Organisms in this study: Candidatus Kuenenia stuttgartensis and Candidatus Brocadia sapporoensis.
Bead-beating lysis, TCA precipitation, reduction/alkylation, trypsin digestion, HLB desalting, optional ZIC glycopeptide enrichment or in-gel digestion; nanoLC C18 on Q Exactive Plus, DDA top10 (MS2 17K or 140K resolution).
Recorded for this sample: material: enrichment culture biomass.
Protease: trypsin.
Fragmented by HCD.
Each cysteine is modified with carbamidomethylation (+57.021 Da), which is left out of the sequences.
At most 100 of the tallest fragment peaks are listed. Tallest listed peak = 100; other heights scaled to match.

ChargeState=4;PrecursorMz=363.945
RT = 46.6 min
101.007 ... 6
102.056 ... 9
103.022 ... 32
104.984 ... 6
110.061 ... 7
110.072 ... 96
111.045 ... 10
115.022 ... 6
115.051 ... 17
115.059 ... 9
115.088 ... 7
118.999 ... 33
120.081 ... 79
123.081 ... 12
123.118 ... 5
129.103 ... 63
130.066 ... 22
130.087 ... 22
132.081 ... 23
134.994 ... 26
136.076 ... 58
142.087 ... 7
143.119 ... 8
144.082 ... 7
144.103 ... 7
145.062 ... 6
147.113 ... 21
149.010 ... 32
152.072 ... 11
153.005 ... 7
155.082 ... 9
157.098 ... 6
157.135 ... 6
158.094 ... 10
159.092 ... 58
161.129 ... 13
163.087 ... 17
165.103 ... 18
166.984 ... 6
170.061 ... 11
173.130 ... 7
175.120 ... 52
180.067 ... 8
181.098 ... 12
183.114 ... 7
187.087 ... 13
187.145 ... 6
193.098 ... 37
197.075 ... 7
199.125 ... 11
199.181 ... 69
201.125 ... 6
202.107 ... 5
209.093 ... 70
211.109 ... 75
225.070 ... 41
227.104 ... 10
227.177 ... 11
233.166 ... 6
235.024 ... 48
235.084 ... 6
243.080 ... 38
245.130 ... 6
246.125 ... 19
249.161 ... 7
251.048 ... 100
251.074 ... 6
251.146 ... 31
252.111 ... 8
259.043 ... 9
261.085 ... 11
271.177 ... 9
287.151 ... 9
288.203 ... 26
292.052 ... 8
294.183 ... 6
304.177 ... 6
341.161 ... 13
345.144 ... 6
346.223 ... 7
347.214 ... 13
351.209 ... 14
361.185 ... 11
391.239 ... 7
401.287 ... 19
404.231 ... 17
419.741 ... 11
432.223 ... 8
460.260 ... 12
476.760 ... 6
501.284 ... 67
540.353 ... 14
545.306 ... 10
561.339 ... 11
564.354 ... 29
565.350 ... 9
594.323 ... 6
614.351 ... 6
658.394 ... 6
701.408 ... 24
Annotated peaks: y1 +R 175.120 | y2 +L 288.203 | y3 +I 401.287 | y4 +Y 564.354 | y5 +H 701.408 | y5 2+ 351.209 | y6 2+ +H 419.741 | y7 2+ +N 476.760 | b2 +GG 115.051 | y1-NH3 158.094 | y2-NH3 271.177 | Imm-H 110.072 | Imm-Y 136.076 | Imm-W 159.092
Candidates: {"GGSWLNHHYILR": "99%"}
Molecular formula: C67H97N21O16
Matched intensity: 22%
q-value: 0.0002
Precursor neutral mass: 1451.751 Da